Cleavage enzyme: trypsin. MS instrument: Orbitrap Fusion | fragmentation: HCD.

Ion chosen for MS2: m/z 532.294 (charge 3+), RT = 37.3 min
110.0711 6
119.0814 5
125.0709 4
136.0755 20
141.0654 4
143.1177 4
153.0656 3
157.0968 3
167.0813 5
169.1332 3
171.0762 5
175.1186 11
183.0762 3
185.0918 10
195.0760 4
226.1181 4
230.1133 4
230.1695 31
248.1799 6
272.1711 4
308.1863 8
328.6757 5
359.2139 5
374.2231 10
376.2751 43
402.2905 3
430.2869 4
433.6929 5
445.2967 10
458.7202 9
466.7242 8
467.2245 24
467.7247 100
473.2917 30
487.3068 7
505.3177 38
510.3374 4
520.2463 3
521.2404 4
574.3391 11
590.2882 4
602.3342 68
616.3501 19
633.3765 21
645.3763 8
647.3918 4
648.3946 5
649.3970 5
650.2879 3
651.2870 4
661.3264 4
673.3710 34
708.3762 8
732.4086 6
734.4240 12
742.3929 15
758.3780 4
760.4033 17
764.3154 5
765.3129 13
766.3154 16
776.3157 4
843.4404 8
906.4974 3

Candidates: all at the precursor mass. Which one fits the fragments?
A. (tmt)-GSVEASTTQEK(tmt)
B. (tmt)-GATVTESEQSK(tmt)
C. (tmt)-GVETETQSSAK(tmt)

(tmt)-GSVEASTTQEK(tmt), labeled A. b and y ion matches: 9 for A, 1 for B and 2 for C.

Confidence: 0.99
Labelled peaks: 376.2751 [y1] | 505.3177 [y2] | 633.3765 [y3] | 734.4240 [y4] | 374.2231 [b2] | 473.2917 [b3] | 602.3342 [b4] | 673.3710 [b5] | 760.4033 [b6] | 487.3068 [y2-H2O] | 616.3501 [y3-NH3] | 308.1863 [y3-H2O 2+] | 742.3929 [b6-H2O] | 843.4404 [b7-H2O] | 445.2967 [a3] | 574.3391 [a4] | 645.3763 [a5] | 732.4086 [a6] | 230.1133 [internal TQ] | 230.1695 [intact tag]